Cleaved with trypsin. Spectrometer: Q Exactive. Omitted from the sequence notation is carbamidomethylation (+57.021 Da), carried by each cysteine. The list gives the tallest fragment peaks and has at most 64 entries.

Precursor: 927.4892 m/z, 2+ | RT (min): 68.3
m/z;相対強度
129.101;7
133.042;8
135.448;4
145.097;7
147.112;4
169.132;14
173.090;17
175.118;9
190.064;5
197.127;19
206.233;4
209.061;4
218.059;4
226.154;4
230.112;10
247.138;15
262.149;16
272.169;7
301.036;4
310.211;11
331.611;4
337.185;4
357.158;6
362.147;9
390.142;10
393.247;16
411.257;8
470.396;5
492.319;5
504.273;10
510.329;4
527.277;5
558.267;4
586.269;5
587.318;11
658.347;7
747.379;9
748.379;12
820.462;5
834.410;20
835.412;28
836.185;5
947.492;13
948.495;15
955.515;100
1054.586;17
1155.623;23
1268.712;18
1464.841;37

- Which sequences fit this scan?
  TAGCPVLTVPLSAPVESR
ID confidence: almost certain, 99%

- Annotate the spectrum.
  175.118	y1+
262.149	y2+
658.347	y6+
955.515	y9+
1054.586	y10+
1155.623	y11+
1268.712	y12+
1464.841	y14+
173.090	b2+
230.112	b3+
390.142	b4+
145.097	a2+
362.147	a4+
169.132	PV-CO internal
190.064	GC-CO internal
197.127	PV internal
218.059	GC internal
310.211	PVL internal
357.158	CPV internal
411.257	PVLT internal
510.329	PVLTV internal
133.042	C(cam) immonium